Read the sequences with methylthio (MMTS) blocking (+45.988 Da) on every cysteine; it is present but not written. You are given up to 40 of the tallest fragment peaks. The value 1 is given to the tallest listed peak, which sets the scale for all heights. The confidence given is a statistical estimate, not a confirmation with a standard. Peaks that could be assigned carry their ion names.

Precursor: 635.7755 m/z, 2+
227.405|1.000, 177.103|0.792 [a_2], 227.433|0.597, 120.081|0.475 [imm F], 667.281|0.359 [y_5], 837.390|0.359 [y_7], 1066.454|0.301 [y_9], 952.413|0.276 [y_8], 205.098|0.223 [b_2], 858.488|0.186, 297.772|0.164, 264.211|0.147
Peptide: GFNDGLEELCK
Confidence: strong
Next best: n/a
Mods: only the fixed ones
Theoretical neutral mass: 1269.5370 Da
Precursor mass error: -0.4 ppm
Bonds covered: 4 of 10
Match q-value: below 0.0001
Protein: Exocyst complex component 7 (EXOC7, Q9UPT5)
Protein's organism: Homo sapiens
Measured neutral mass: 1269.536 Da
Order not fixed by the main ion series: G1-F2, G5-L6, E7-K11

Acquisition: The sample under study is from Homo sapiens. Sample details: strain: HEK293T; material: whole-cell lysate; extract: none (whole-cell digest); pool: Control-PEROXO and HA-PEROXO cells combined, high pH fractionated. Peptides were generated by digestion with trypsin. MS instrument: Q Exactive HF-X.